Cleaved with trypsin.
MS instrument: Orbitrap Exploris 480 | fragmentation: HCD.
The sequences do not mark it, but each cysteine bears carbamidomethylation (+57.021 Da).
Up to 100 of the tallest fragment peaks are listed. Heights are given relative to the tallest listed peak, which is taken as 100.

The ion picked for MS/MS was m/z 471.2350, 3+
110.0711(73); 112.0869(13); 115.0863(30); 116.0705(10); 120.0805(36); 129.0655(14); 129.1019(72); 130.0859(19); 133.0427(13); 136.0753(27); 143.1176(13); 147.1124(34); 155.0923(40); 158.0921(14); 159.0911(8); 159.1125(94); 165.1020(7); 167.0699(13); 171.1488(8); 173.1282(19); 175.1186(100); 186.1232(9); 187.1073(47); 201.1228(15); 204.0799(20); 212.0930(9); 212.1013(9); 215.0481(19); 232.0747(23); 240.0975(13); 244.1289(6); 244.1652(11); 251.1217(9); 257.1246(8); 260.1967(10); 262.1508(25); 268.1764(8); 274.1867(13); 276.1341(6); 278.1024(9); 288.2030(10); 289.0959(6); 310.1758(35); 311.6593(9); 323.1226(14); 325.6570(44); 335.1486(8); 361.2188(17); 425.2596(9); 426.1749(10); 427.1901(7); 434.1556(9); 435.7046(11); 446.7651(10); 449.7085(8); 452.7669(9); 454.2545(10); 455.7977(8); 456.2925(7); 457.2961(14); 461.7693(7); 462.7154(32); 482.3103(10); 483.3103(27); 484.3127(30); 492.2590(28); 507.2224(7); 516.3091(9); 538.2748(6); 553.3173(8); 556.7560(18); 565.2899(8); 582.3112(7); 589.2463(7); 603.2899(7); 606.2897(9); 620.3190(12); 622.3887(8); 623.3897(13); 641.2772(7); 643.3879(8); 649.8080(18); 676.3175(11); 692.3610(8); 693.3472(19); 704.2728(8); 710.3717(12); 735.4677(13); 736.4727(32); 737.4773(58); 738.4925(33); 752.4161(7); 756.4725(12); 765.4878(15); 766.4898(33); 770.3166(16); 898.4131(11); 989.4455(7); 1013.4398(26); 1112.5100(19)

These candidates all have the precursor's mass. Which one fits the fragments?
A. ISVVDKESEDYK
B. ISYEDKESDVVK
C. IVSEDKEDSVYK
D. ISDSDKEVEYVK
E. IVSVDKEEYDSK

A, which is ISVVDKESEDYK.

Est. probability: 0.99
Fragment ions: y1-H2O at 129.1019 | y1-NH3 at 130.0859 | imm Y at 136.0753 | y1 at 147.1124 | a2 at 173.1282 | b2 at 201.1228 | y2 at 310.1758 | y7++ at 449.7085 | y8++ at 507.2224 | y9++ at 556.7560 | y10++ at 606.2897 | y5 at 641.2772 | y11++ at 649.8080 | y6 at 770.3166 | y7 at 898.4131 | y8 at 1013.4398 | y9 at 1112.5100